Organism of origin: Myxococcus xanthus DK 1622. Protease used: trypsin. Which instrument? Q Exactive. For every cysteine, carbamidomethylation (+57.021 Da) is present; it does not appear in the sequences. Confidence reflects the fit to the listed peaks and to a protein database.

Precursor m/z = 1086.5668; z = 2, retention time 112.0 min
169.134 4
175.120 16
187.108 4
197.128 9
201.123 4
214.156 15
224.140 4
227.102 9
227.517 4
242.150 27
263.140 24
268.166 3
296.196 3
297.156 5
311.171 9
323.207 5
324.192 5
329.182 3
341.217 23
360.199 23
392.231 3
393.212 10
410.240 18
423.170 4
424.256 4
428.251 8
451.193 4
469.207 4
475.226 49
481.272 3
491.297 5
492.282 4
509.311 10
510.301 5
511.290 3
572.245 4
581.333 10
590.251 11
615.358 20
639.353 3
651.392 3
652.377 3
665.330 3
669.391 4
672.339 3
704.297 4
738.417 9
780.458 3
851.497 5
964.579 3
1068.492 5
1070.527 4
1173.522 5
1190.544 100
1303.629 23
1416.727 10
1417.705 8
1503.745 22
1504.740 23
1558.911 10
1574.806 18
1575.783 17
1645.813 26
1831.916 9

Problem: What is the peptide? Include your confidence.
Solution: {"QLVSVAASLIPFLENDDANR": "very strong"}

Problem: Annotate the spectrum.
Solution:
175.120  y(1)
360.199  y(3)
475.226  y(4)
590.251  y(5)
704.297  y(6)
1190.544  y(10)
1303.629  y(11)
1416.727  y(12)
1503.745  y(13)
1645.813  y(15)
1831.916  y(17)
242.150  b(2)
341.217  b(3)
428.251  b(4)
669.391  b(7)
572.245  y(5)-H2O
1173.522  y(10)-NH3
224.140  b(2)-H2O
323.207  b(3)-H2O
324.192  b(3)-NH3
410.240  b(4)-H2O
509.311  b(5)-H2O
581.333  b(6)-NH3
738.417  b(8)-H2O
851.497  b(9)-H2O
964.579  b(10)-H2O
214.156  a(2)
187.108  int. VS
201.123  int. SL
329.182  int. SVAA
1504.740  y(13) iso1

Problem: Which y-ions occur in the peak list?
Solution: y1, y3, y4, y5, y6, y10, y11, y12, y13, y15 and y17.